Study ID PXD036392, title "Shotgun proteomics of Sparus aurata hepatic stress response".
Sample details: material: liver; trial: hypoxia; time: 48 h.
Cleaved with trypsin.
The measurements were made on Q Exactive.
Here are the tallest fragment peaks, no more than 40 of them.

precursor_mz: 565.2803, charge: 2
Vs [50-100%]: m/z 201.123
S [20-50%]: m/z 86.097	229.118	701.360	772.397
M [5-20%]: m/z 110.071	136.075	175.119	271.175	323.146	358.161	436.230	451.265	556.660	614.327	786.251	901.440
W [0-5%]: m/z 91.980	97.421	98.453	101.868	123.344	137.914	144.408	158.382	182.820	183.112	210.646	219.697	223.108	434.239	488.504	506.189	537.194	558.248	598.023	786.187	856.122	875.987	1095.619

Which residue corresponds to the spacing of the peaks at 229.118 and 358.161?
The gap amounts to 129.043; the matching residue is glutamate (E) at residue mass 129.043.

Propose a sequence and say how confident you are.
1) DLEASYYLR (0.99)

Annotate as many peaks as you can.
y1 = 175.12, y3 = 451.27, y4 = 614.33, y5 = 701.36, y6 = 772.40, y7 = 901.44, b2 = 229.12, b3 = 358.16, y2-NH3 = 271.18, y3-NH3 = 434.24, a2 = 201.12, imm(L/I) = 86.10, imm(Y) = 136.08

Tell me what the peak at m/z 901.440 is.
The signal at m/z 901.440 corresponds to y7, namely the last 7 residues (EASYYLR), charge 1+.

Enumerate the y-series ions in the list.
y1, y3, y4, y5, y6 and y7.